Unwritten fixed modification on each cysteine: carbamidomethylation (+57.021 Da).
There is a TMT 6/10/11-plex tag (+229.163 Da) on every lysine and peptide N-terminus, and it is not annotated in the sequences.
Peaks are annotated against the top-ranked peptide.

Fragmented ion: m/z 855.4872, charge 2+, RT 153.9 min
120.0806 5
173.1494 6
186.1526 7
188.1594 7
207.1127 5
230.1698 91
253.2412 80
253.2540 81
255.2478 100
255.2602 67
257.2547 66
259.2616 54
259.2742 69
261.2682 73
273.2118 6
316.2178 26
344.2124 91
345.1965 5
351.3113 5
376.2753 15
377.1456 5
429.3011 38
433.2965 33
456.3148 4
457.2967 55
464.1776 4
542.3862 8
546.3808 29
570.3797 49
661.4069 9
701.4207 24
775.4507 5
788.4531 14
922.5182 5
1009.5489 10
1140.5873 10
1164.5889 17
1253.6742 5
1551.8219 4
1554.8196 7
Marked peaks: {"y1 +K": 376.2753, "y2 +G": 433.2965, "y3 +I": 546.3808, "y4 +D": 661.4069, "y5 +N": 775.4507, "y6 +F": 922.5182, "y7 +S": 1009.5489, "y8 +M": 1140.5873, "y9 +L": 1253.6742, "b1 +N": 344.2124, "b2 +I": 457.2967, "b3 +L": 570.3797, "b4 +M": 701.4207, "b5 +S": 788.4531, "b8 +FND": 1164.5889, "a1": 316.2178, "a2": 429.3011, "a3": 542.3862, "FND internal": 377.1456, "SFND internal": 464.1776, "F immonium": 120.0806, "whole tag": 230.1698}
Ranked matches: {"NILMSFNDIGK": "high"}
PTMs: only the fixed ones
Molecular formula: C71[13C]8H130N16[15N]2O21S
Calculated monoisotopic mass: 1708.9588 Da
Matched intensity: 46%
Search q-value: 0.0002
Order taken from the database: none

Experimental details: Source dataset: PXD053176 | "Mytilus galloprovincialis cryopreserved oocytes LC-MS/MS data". The sample originates from Mytilus galloprovincialis. Sample details: material: oocytes; multiplexed conditions: seawater control, DMSO 1.5 M, ethylene glycol 1.5 M, each cryoprotectant with flash freezing or monitored slow freezing; fraction: 7. Enzyme: trypsin. Recorded on LTQ Orbitrap Elite.